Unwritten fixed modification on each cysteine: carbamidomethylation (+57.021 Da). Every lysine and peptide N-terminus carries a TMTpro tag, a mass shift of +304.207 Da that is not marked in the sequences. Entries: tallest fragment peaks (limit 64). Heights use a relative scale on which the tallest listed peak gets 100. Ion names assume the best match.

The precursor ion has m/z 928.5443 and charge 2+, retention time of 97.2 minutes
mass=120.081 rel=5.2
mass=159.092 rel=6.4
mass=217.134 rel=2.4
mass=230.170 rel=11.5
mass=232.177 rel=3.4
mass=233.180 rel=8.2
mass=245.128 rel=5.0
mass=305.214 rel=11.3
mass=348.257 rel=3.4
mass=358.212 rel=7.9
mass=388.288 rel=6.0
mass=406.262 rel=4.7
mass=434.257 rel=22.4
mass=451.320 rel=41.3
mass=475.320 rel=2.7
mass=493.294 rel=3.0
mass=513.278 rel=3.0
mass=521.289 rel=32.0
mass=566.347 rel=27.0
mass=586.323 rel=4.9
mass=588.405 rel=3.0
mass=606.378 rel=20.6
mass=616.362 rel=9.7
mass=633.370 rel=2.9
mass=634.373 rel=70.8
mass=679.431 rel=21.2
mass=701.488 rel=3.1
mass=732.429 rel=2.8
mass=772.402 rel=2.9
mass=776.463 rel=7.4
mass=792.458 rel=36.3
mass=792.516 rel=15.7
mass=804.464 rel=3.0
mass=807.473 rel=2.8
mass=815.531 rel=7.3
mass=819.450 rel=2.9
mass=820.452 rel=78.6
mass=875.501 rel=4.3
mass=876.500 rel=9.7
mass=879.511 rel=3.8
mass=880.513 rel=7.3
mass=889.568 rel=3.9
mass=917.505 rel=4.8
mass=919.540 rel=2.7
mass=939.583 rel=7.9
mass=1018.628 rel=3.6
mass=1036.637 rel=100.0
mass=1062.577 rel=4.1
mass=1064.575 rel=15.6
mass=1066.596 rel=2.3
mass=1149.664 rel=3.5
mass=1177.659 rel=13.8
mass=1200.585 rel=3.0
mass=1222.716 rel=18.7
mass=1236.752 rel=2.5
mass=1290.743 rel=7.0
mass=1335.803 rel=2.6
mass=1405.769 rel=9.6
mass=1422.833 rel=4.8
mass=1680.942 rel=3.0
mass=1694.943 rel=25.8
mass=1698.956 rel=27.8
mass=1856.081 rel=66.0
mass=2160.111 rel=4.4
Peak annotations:
ion	m/z
F immonium	120.081
W immonium	159.092
PF-CO internal	217.134
PF internal	245.128
cleaved tag	305.214
PFL internal	358.212
a1	406.262
b1	434.257
y1	451.320
a2	493.294
b2	521.289
y2	566.347
PFLID internal	586.323
a3	606.378
b3-H2O	616.362
b3	634.373
y3	679.431
a4	792.458
y4	792.516
b4	820.452
b5	917.505
precursor-H2O(2+)	919.540
y5	939.583
y6-H2O	1018.628
y6	1036.637
b6	1064.575
a7	1149.664
b7	1177.659
y7	1222.716
b8	1290.743
y8	1335.803
b9	1405.769
y9	1422.833
precursor	1856.081
Match: ESLWPFLIDK
Confidence in the match: 99%
Alternative assignments: -
Modified residues: only the fixed ones | Formula: C77[13C]14H140N14[15N]4O22 | Monoisotopic mass: 1855.0741 Da | Precursor mass error: -0.0 ppm | Share of listed intensity explained: 79% | Bonds covered: 9 of 9 | Protein match: Methionine adenosyltransferase 2 subunit beta (Mat2b, Q5U2R0) | Location: 317-326 | Measured neutral mass: 1855.074 Da

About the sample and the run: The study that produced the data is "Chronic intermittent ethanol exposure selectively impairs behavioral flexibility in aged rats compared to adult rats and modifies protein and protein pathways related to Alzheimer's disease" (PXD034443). The sample derives from Rattus norvegicus. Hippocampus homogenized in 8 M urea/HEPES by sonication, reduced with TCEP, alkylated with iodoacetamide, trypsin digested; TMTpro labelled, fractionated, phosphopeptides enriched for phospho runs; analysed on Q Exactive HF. Sample details: material: hippocampus; time: aged (70 weeks old at start); tmt mix: ethanol gavage and water gavage rats; fraction: 14. enzyme=trypsin. These spectra were measured on Q Exactive HF.